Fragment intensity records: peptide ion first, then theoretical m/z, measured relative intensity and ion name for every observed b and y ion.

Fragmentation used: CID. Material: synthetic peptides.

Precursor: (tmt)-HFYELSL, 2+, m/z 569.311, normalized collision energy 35
219.134	16	y2
332.218	4	y3
367.229	4	b1
403.705	57	b4 2+
460.247	100	b5 2+
461.261	1	y4
503.763	95	b6 2+
514.298	9	b2
624.324	3	y5
677.361	14	b3
806.403	31	b4
919.488	41	b5
1006.520	3	b6

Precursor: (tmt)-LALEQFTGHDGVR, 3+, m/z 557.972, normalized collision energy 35
175.119	6	y1
292.151	27	y5 2+
320.662	22	y6 2+
331.209	48	y3
343.254	7	b1
371.186	45	y7 2+
414.291	25	b2
444.720	39	y8 2+
446.236	32	y4
508.749	27	y9 2+
527.375	66	b3
583.295	28	y5
613.840	15	b9 2+
629.812	2	y11 2+
640.316	100	y6
656.418	84	b4
665.331	5	y12 2+
671.354	55	b10 2+
699.864	5	b11 2+
741.364	90	y7
749.399	28	b12 2+
784.477	97	b5
888.432	34	y8
931.545	20	b6
1016.491	4	y9
1032.593	7	b7
1089.614	6	b8

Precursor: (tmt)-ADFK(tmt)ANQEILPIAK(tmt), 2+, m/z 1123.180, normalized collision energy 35
376.276	17	y1
416.234	11	b2
447.313	21	y2
560.397	2	y3
563.303	2	b3
617.353	2	b7 2+
657.450	100	y4
681.875	20	b8 2+
738.417	20	b9 2+
770.534	26	y5
794.959	33	b10 2+
842.032	6	y11 2+
843.485	7	b11 2+
883.618	17	y6
900.027	6	b12 2+
915.566	91	y12 2+
920.561	20	b4
935.546	5	b13 2+
973.080	16	y13 2+
991.598	13	b5
1012.660	15	y7
1105.641	19	b6
1140.719	4	y8
1233.699	11	b7
1254.762	10	y9
1325.799	13	y10
1362.742	29	b8
1475.826	39	b9
1588.910	75	b10
1683.057	4	y11
1685.963	2	b11
1799.047	12	b12
1830.125	8	y12
1870.084	14	b13
1945.152	1	y13

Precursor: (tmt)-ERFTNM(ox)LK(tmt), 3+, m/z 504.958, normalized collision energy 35
188.642	3	y1 2+
245.184	3	y2 2+
258.161	11	b2 2+
318.701	5	y3 2+
331.695	5	b3 2+
359.213	10	b1
375.723	4	y4 2+
376.276	100	y1
382.219	5	b4 2+
426.247	10	y5 2+
439.240	26	b5 2+
489.360	90	y2
512.758	21	b6 2+
515.314	5	b2
569.300	16	b7 2+
577.831	7	y7 2+
636.395	8	y3
662.382	7	b3
750.438	4	y4
763.430	3	b4
851.486	3	y5
877.473	3	b5

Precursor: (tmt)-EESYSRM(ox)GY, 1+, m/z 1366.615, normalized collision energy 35
488.255	4	b2
542.239	3	y4
575.287	4	b3
738.351	8	b4
792.334	3	y6
825.383	10	b5
879.367	65	y7
981.484	85	b6
1008.409	100	y8
1128.519	23	b7
1185.541	15	b8

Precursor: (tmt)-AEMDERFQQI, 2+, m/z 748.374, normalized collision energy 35
301.207	4	b1
430.250	8	b2
481.234	5	b6 2+
533.753	1	y8 2+
554.768	1	b7 2+
561.290	5	b3
618.798	8	b8 2+
676.317	100	b4
682.827	31	b9 2+
691.389	64	y5
805.360	9	b5
820.431	89	y6
935.458	3	y7
961.461	2	b6
1066.499	7	y8
1195.541	5	y9
1236.588	2	b8

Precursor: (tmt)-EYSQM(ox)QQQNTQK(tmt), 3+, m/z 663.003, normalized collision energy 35
359.213	5	b1
360.216	2	y4 2+
376.276	70	y1
424.245	10	y5 2+
488.275	12	y6 2+
504.334	85	y2
522.276	20	b2
552.304	15	y7 2+
605.382	62	y3
609.308	18	b3
625.822	100	y8 2+
719.425	73	y4
733.367	95	y10 2+
737.367	20	b4
847.484	50	y5
884.402	18	b5
975.542	5	y6
1012.461	8	b6
1103.601	2	y7
1140.519	10	b7
1250.636	2	y8
1268.578	5	b8

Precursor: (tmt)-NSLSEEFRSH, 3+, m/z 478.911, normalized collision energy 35
156.077	14	y1
243.109	8	y2
273.643	30	y4 2+
338.164	20	y5 2+
344.213	6	b1
399.210	18	y3
402.685	24	y6 2+
431.245	62	b2
446.201	66	y7 2+
502.743	6	y8 2+
544.329	68	b3
546.278	72	y4
596.812	20	b8 2+
631.361	42	b4
640.328	100	b9 2+
675.321	40	y5
760.404	26	b5
804.363	18	y6
889.446	10	b6
891.396	18	y7

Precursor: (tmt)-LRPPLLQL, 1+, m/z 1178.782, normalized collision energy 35
343.254	4	b1
499.355	48	b2
583.381	4	y5
596.408	2	b3
680.434	91	y6
693.461	3	b4
806.545	9	b5
836.535	9	y7
919.629	21	b6
1047.688	100	b7

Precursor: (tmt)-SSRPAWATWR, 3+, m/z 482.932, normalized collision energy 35
175.119	23	y1
231.627	3	y3 2+
267.145	11	y4 2+
280.671	43	b3 2+
317.202	7	b1
329.198	5	b4 2+
360.185	5	y5 2+
361.198	10	y2
364.716	8	b5 2+
395.703	2	y6 2+
404.234	15	b2
444.230	13	y7 2+
457.756	19	b6 2+
462.246	64	y3
493.274	11	b7 2+
522.280	39	y8 2+
533.283	51	y4
543.798	100	b8 2+
560.335	12	b3
565.796	12	y9 2+
636.838	80	b9 2+
657.388	1	b4
719.362	36	y5
728.425	2	b5
790.399	8	y6
887.452	37	y7
914.505	1	b6
1086.589	6	b8

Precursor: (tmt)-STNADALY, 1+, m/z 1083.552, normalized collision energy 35
418.250	3	b2
532.293	7	b3
603.330	9	b4
718.357	100	b5
789.394	57	b6
902.478	91	b7

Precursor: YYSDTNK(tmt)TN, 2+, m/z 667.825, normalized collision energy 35
234.108	21	y2
327.134	22	b2
353.208	1	y4 2+
403.732	4	y5 2+
414.166	12	b3
461.246	3	y6 2+
504.762	45	y7 2+
529.193	22	b4
551.274	25	b7 2+
586.293	34	y8 2+
591.366	19	y3
601.798	100	b8 2+
630.241	19	b5
705.409	27	y4
744.284	8	b6
806.457	12	y5
921.484	26	y6
1008.516	53	y7
1101.541	38	b7

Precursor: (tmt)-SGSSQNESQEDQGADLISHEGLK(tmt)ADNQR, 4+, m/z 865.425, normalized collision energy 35
317.202	2	b1
320.852	1	y6 3+
374.224	7	b2
417.220	28	y3
461.256	17	b3
466.255	3	y10 3+
480.775	6	y6 2+
495.265	15	y11 3+
532.247	5	y4
532.960	5	y12 3+
537.317	2	y7 2+
548.288	13	b4
565.828	20	y8 2+
570.655	31	y13 3+
603.284	6	y5
608.997	9	y14 3+
630.349	14	y9 2+
651.683	19	y16 3+
676.346	49	b5
694.369	23	y17 3+
698.878	29	y10 2+
732.712	22	y18 3+
742.394	45	y11 2+
775.726	8	y19 3+
790.389	33	b6
798.936	52	y12 2+
847.423	19	y21 3+
855.478	16	y13 2+
890.437	7	y22 3+
912.992	35	y14 2+
919.432	65	b7
928.451	6	y23 3+
948.510	43	y15 2+
952.805	12	b23 3+
960.542	3	y6
971.138	2	y24 3+
977.021	84	y16 2+
1000.148	1	y25 3+
1006.464	29	b8
1014.827	90	b25 3+
1041.051	16	y17 2+
1048.166	1	y27 3+
1073.626	1	y7
1095.527	8	b27 3+
1098.564	100	y18 2+
1100.501	5	b19 2+
1130.648	5	y8
1134.522	23	b9
1163.085	80	y19 2+
1165.022	16	b20 2+
1193.533	2	b21 2+
1227.115	19	y20 2+
1250.075	2	b22 2+
1259.691	1	y9
1263.565	15	b10
1270.631	41	y21 2+
1335.152	3	y22 2+
1378.592	21	b11
1392.173	1	y23 2+
1483.781	2	y11
1506.651	5	b12
1563.672	1	b13
1634.709	1	b14
1749.736	6	b15